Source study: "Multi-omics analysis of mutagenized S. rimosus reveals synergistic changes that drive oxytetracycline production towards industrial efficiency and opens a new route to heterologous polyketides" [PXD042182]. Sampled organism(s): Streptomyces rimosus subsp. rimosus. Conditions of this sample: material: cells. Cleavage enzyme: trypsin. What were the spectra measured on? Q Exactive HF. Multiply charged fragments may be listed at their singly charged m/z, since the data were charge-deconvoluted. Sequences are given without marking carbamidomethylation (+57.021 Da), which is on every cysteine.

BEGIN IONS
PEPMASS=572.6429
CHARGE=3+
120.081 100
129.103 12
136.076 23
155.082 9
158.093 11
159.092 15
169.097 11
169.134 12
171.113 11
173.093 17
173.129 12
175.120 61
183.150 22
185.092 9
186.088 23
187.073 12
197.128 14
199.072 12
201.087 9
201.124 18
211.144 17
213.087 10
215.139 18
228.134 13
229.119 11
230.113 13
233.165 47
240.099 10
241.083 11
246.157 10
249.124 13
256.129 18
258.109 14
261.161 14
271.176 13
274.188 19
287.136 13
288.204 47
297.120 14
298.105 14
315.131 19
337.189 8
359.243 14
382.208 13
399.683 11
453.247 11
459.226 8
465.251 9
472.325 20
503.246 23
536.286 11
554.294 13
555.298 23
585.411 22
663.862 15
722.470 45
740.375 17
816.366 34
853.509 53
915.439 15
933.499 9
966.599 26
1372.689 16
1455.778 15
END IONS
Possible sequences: {"IFEGSSEIMHLLIAR": "very high"}
Modifications: none | Intensity explained: 38% | Backbone bonds with an ion: 10 of 14 | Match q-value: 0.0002 | Source protein: Acyl-CoA dehydrogenase (mmgC9, A0ABY3YX44) | Protein positions: 421-435 | Taxon: Streptomyces rimosus | Residues whose order the peaks leave open: I1-F2, G4-E7
Assigned peaks: imm(F) at 120.081, y1 at 175.120, y7 at 853.509, a2 at 233.165, y6 at 722.470, y8 at 966.599, y5 at 585.411, y4 at 472.325, y13 at 1455.778, y12++ at 663.862, y3 at 359.243, b2 at 261.161, y1-NH3 at 158.093, y2 at 246.157